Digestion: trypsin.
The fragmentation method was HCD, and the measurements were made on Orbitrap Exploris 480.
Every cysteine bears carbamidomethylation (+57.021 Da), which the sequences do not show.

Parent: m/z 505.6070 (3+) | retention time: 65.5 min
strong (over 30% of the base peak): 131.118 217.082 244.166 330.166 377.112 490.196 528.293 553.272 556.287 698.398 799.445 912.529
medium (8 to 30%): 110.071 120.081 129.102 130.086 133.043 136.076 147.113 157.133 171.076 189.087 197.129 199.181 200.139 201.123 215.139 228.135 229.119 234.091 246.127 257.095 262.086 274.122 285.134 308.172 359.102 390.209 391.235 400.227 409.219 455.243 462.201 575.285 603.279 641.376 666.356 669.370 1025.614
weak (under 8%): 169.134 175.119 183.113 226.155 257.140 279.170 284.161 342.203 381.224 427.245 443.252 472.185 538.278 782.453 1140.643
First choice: LCTDLITGLHFPK
Confidence: near certain
Modified residues: only the fixed ones | Molecular formula: C69H111N17O19S | Theoretical neutral mass: 1513.7963 Da | Mass error: +1.9 ppm | Cleavages seen: 11 of 12 | Precursor neutral mass: 1513.799 Da | Residues whose order the peaks leave open: L1-C2
Ions assigned: {"147.113": "y1", "244.166": "y2", "391.235": "y3", "528.293": "y4", "641.376": "y5", "698.398": "y6", "799.445": "y7", "400.227": "y7++", "912.529": "y8", "1025.614": "y9", "1140.643": "y10", "274.122": "b2", "490.196": "b4", "603.279": "b5", "129.102": "y1-H2O", "130.086": "y1-NH3", "226.155": "y2-H2O", "472.185": "b4-H2O", "246.127": "a2", "462.201": "a4", "575.285": "a5", "189.087": "internal TD-CO", "197.129": "internal IT-H2O", "201.123": "internal DL-CO", "215.139": "internal IT", "217.082": "internal TD", "229.119": "internal DL", "234.091": "internal CT-CO", "257.140": "internal HF-CO", "262.086": "internal CT", "285.134": "internal HF", "308.172": "internal GLH", "330.166": "internal TDL", "342.203": "internal DLI", "359.102": "internal CTD-H2O", "377.112": "internal CTD", "409.219": "internal TGLH", "443.252": "internal TDLI", "455.243": "internal GLHF", "110.071": "imm. H", "120.081": "imm. F", "133.043": "imm. C(cam)"}